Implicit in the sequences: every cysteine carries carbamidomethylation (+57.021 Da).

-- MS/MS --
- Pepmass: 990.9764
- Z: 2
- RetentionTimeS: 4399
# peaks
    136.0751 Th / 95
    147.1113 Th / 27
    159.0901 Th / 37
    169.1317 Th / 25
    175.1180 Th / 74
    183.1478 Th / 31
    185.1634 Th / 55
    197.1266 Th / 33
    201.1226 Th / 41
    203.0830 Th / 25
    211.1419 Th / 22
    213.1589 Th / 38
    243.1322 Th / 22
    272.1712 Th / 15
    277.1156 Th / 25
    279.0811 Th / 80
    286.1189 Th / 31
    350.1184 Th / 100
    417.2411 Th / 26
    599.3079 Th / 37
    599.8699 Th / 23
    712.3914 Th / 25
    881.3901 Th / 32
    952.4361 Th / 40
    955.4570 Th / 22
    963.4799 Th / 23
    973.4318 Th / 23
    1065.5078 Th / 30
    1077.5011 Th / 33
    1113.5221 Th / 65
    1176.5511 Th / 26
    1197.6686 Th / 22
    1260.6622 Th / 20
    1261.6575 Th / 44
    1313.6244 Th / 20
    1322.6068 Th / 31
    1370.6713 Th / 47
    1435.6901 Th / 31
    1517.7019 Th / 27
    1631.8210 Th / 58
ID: MM[Oxidation]APVLEQLAADYDGNVK, 75%; else M[Oxidation]MAPVLEQLAADYDGNVK, 20%
Precursor neutral mass: 1979.938 Da
Interpreted peaks, assuming the first: y1+ = 147.11, y4+ = 417.24, y8+ = 881.39, y9+ = 952.44, y10+ = 1065.51, y12+ = 1322.61, y13+ = 1435.69, y15+ = 1631.82, b2+ = 279.08, b3+ = 350.12, y11-NH3+ = 1176.55, b3-CH4SO+ = 286.12, imm Y = 136.08

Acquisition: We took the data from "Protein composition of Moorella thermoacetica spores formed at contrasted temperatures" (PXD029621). The sample material stems from Moorella thermoacetica ATCC 39073. The sample: strain: ATCC 39073; material: spores; treatment: sporulation at 55 °C; medium: meat liver agar; extract: total spore protein extract. Digestion was done with trypsin. The instrument in this experiment was Exactive Plus; ions were fragmented by HCD.